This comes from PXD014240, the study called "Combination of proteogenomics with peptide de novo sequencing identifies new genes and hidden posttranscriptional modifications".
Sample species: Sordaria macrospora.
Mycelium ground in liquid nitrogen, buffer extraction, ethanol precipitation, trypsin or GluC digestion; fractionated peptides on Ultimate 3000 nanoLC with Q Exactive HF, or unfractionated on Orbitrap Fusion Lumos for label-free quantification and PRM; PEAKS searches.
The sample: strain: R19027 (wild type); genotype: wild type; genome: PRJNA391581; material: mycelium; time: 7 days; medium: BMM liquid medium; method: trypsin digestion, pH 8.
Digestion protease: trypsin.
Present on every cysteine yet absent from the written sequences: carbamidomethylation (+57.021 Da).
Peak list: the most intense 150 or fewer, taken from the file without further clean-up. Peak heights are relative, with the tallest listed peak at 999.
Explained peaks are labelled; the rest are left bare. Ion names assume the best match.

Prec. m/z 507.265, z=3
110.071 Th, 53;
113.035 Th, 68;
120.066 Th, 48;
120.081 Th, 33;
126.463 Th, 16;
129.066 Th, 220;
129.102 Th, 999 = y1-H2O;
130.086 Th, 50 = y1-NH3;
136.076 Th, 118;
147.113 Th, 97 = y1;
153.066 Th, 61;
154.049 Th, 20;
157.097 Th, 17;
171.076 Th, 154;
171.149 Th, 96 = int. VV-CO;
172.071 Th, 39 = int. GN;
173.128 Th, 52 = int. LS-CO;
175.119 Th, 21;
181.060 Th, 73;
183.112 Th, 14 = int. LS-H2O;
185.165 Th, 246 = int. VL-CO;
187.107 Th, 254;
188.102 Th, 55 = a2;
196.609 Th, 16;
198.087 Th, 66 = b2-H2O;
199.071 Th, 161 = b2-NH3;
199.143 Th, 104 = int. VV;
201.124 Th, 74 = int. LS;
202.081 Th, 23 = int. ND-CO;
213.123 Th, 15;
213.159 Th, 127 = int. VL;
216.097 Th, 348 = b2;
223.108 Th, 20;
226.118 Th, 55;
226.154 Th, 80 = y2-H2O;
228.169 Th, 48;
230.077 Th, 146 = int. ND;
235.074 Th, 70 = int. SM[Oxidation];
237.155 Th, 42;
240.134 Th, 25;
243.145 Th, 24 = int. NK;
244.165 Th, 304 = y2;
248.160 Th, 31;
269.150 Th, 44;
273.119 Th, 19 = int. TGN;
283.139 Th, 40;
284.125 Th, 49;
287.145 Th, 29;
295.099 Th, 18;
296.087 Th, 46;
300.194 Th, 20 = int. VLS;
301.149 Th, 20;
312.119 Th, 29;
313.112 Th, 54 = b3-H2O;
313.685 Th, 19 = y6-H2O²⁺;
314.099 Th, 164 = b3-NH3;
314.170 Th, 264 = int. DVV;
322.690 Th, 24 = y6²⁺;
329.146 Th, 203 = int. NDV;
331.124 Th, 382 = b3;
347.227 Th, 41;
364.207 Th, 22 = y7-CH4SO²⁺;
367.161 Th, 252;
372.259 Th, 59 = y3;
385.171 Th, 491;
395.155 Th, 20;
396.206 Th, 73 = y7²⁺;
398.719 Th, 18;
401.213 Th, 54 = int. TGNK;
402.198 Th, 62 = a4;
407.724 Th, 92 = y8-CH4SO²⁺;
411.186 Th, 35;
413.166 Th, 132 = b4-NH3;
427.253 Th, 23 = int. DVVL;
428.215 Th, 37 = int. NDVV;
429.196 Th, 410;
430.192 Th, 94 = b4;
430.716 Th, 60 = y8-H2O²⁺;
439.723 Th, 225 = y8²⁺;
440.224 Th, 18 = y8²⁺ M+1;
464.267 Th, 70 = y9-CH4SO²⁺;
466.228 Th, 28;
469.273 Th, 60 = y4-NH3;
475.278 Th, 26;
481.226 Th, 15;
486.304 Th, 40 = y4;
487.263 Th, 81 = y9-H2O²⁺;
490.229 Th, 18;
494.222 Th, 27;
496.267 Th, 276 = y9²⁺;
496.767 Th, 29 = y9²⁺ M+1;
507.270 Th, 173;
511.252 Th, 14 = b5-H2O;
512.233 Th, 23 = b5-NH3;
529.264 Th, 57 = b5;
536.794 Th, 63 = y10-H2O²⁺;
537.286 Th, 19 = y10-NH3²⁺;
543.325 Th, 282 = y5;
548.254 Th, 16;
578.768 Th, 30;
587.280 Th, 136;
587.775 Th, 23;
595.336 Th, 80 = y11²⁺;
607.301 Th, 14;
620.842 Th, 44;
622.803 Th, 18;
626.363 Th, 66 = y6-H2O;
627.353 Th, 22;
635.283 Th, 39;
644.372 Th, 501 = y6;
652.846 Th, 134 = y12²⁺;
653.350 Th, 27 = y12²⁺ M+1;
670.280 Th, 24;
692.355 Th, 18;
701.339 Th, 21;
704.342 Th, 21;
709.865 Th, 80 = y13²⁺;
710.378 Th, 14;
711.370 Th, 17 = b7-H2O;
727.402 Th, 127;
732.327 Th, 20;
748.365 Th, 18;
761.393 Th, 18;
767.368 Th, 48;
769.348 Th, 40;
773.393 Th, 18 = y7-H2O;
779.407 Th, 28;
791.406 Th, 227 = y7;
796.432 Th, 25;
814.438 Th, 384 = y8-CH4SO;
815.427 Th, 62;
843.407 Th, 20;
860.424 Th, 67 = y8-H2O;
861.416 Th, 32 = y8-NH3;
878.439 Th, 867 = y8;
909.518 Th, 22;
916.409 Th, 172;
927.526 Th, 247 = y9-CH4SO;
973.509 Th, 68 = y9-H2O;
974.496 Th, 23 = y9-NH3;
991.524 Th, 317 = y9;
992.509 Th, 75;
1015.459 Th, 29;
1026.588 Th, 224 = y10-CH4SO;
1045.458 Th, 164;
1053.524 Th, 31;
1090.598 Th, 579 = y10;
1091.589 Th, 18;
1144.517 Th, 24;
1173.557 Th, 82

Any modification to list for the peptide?
Yes, it is modified: oxidation on M8.

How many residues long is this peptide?
Its length is 14 residues.

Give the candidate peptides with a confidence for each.
TNDVVLSM[Oxidation]TGNKPK (confidence 99%)

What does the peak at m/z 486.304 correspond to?
The identity of the m/z 486.304 peak is y4: the last 4 residues (NKPK), charge 1+.

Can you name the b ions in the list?
b2, b3, b4 and b5.

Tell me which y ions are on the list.
y1, y2, y3, y4, y5, y6, y7, y8, y9, y10, y11, y12 and y13.